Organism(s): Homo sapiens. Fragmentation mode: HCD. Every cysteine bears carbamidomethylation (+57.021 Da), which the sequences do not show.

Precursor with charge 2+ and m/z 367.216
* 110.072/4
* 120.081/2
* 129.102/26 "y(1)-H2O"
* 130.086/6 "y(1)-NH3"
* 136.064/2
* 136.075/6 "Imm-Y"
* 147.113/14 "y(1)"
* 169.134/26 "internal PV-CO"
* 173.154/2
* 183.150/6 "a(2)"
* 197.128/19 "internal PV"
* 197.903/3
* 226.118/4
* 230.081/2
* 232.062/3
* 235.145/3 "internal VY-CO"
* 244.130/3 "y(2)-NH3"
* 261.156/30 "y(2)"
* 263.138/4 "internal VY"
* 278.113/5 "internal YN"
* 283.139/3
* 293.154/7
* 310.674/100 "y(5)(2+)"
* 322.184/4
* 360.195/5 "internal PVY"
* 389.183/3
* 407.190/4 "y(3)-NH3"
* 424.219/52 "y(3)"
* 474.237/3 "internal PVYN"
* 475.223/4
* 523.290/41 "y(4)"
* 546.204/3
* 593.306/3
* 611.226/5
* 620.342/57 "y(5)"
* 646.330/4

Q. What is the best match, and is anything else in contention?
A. LPVYNK
Confidence in the match: near certain